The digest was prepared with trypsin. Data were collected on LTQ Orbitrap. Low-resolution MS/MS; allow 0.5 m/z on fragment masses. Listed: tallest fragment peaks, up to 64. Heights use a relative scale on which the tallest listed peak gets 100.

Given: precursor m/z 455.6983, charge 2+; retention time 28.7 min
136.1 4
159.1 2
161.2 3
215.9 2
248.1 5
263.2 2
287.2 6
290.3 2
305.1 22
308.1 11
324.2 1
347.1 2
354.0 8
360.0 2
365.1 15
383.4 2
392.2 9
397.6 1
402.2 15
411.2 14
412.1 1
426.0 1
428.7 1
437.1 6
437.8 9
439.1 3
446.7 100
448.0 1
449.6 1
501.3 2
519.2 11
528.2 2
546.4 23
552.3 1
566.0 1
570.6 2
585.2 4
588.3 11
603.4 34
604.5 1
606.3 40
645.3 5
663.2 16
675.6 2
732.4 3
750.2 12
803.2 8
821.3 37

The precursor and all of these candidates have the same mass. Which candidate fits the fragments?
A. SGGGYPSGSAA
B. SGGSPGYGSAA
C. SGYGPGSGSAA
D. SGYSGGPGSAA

Candidate C.

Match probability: 99%
Matched peaks: Imm-Y = 136.1 | y2 = 161.2 | y3 = 248.1 | y4-18 = 287.2 | y4 = 305.1 | b3 = 308.1 | b4 = 365.1 | y5 = 392.2 | prec-18^2+ = 446.7 | b6 = 519.2 | y7-18 = 528.2 | y7 = 546.4 | y8-18 = 585.2 | b7-18 = 588.3 | y8 = 603.4 | y8 13C = 604.5 | b7 = 606.3 | b8-18 = 645.3 | b8 = 663.2 | b9-18 = 732.4 | b9 = 750.2 | b10-18 = 803.2 | b10 = 821.3